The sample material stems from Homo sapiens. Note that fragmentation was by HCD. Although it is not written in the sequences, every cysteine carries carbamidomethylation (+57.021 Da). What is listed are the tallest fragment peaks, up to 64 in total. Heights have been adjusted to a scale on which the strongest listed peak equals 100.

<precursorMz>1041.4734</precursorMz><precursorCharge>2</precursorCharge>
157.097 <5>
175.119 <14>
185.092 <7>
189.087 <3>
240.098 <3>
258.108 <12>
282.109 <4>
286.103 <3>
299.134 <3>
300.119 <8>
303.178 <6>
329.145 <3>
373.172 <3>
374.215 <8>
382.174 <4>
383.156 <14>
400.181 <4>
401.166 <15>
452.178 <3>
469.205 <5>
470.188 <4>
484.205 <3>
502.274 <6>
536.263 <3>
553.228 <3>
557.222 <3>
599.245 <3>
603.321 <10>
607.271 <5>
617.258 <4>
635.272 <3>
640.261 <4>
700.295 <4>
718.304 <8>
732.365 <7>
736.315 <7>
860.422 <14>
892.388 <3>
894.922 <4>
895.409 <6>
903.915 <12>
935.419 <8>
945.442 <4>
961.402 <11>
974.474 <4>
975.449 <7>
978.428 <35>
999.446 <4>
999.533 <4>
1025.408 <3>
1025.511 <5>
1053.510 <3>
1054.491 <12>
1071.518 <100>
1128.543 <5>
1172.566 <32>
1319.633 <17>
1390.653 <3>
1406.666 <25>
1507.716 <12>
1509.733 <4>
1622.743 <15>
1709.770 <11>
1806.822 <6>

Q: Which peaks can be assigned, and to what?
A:
m/z 175.12: y1 +R
m/z 303.18: y2 +Q
m/z 374.22: y3 +A
m/z 502.27: y4 +Q
m/z 603.32: y5 +T
m/z 732.37: y6 +E
m/z 860.42: y7 +Q
m/z 974.47: y8 +N
m/z 1071.52: y9 +P
m/z 536.26: y9++
m/z 1172.57: y10 +T
m/z 1319.63: y11 +F
m/z 1406.67: y12 +S
m/z 1507.72: y13 +T
m/z 1622.74: y14 +N(deam)
m/z 1709.77: y15 +S
m/z 1806.82: y16 +P
m/z 903.92: y16++
m/z 373.17: b4
m/z 1053.51: y9-H2O
m/z 1054.49: y9-NH3
m/z 895.41: y16-NH3++
m/z 945.44: y17-H2O++
m/z 258.11: b3-H2O
m/z 557.22: b6-H2O
m/z 157.10: int(PS-CO)
m/z 185.09: int(PS)
m/z 189.09: int(ST)
m/z 282.11: int(PSN(deam)-H2O)
m/z 300.12: int(PSN(deam))
m/z 401.17: int(TPSN(deam))
m/z 469.21: int(PNQE)
m/z 635.27: int(PSN(deam)TSF)

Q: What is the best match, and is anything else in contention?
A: SSTPSN(deam)TSFTPNQETQAQR
Confidence in the match: confident

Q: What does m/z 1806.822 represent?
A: The signal at m/z 1806.822 is annotated y16: the last 16 residues (PSNTSFTPNQETQAQR), charge 1+.

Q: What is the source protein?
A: Myeloid cell nuclear differentiation antigen (MNDA, P41218), residues 180 to 198.

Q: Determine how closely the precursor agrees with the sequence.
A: The theoretical m/z is 1041.4722, which gives an error of +1.2 ppm.